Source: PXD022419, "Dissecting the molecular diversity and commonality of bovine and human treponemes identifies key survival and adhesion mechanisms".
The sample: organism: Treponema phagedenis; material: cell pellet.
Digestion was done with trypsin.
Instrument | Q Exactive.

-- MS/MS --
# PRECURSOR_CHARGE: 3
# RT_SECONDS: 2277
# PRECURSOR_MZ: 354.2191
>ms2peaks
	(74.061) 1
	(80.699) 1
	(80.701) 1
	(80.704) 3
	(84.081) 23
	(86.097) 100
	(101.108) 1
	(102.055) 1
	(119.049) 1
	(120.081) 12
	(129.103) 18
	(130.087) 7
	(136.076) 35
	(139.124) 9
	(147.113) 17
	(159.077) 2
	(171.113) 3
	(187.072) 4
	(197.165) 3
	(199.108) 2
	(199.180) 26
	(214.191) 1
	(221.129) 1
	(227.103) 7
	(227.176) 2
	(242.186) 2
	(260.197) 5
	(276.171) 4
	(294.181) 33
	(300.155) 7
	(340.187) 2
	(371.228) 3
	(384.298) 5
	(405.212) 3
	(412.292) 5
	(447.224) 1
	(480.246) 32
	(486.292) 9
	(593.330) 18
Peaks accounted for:
m/z 74.061: y1(2+)
m/z 84.081: imm K-NH3
m/z 86.097: imm L/I
m/z 101.108: a1
m/z 102.055: imm E
m/z 129.103: y1-H2O
m/z 130.087: y1-NH3
m/z 136.076: imm Y
m/z 147.113: y1
m/z 171.113: int(IG)
m/z 199.108: int(PE-CO)
m/z 214.191: a2
m/z 227.103: int(PE)
m/z 242.186: b2
m/z 260.197: y2
m/z 340.187: int(PEL)
m/z 371.228: y3-H2O
m/z 384.298: a4
m/z 412.292: b4
m/z 486.292: y4
Match: KIGIYPELK [near certain]
Formula: C51H85N11O13; Theoretical neutral mass: 1059.6328 Da; Mass error: +2.5 ppm; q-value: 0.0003; From protein: glycerophosphodiester phosphodiesterase (glpQ, A0A0B7GSJ1); Location: 160-168